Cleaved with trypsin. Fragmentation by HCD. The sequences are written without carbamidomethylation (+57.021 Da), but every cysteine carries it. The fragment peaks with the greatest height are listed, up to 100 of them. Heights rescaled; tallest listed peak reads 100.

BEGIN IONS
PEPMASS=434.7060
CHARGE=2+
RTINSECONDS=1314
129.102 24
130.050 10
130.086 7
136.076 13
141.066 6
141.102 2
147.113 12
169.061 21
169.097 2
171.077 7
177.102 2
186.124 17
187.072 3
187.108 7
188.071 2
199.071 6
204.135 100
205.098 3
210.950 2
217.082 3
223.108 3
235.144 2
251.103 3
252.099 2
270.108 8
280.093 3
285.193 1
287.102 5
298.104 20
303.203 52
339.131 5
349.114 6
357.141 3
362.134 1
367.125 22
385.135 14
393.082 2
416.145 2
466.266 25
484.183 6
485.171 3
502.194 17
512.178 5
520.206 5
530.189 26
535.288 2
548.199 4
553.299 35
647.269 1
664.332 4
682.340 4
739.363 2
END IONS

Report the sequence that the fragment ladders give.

Precursor (2+) at m/z 434.7060: neutral mass 867.397 Da.

With water plus a proton (19.018) as the starting point, the y ladder from the C-terminus reads:
y1 147.113: +128.095 = K
y2 204.135: +57.022 = G
y3 303.203: +99.068 = V
y4 466.266: +163.063 = Y
y5 553.299: +87.033 = S
y6 682.340: +129.041 = E
y7 739.363: +57.023 = G
Between the last y ion and the whole peptide (MH+): 129.04 = E

The matching peptide is EGESYVGK; 867.397 Da is its calculated mass.

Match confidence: confident, 99%
Assigned peaks: 129.102 is y1-H2O, 130.086 is y1-NH3, 136.076 is immonium Y, 147.113 is y1, 169.061 is b2-H2O, 186.124 is y2-H2O, 187.072 is b2, 187.108 is y2-NH3, 199.071 is int ES-H2O, 204.135 is y2, 217.082 is int ES, 223.108 is int SY-CO, 251.103 is int SY, 285.193 is y3-H2O, 298.104 is b3-H2O, 303.203 is y3, 385.135 is b4-H2O, 466.266 is y4, 535.288 is y5-H2O, 548.199 is b5-H2O, 553.299 is y5, 647.269 is b6-H2O, 664.332 is y6-H2O, 682.340 is y6, 739.363 is y7